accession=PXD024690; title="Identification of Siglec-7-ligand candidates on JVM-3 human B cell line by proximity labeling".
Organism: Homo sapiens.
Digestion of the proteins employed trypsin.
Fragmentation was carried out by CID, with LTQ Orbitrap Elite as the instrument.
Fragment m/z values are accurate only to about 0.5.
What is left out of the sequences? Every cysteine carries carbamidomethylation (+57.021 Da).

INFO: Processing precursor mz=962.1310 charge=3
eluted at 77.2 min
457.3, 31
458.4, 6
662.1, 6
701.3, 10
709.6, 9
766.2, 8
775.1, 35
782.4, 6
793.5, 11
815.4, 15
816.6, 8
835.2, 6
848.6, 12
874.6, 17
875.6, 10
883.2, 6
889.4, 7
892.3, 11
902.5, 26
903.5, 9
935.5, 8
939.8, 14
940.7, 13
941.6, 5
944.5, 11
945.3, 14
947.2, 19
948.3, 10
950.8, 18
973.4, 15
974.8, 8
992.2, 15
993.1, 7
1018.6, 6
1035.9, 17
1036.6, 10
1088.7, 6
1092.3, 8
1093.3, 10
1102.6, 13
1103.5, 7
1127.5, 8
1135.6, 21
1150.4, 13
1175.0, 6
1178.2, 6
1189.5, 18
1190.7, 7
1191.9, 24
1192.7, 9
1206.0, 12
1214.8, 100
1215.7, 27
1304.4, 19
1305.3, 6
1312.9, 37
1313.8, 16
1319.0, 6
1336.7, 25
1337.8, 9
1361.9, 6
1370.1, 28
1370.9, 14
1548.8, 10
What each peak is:
457.3 → y4+
458.4 → y4+ isotope
701.3 → y6+
709.6 → b12-H2O++
775.1 → b13++
782.4 → y14++
793.5 → b7+
815.4 → y7+
816.6 → y7+ isotope
848.6 → b14++
883.2 → b15-H2O++
892.3 → b15++
902.5 → y8+
903.5 → y8+ isotope
973.4 → y9+
992.2 → b17++
1018.6 → b9-H2O+
1035.9 → b18++
1036.6 → b9+
1102.6 → y10+
1103.5 → y10+ isotope
1135.6 → b10+
1150.4 → b20++
1189.5 → y11+
1190.7 → y11+ isotope
1206.0 → b21-NH3++ or b21-H2O++
1214.8 → b21++
1312.9 → b23++
1336.7 → y12+
1337.8 → y12+ isotope
1370.1 → b24++
1548.8 → b13+
Top candidate: VHNESILDQVWNIFSEASNS[Formyl]EPVNK (85%); else none of these (15%)
Mods: formylation on S20
Monoisotopic mass: 2883.3675 Da
Precursor error: +1.3 ppm
Intensity explained: 61%
Protein's organism: Homo sapiens
Neutral mass: 2883.371 Da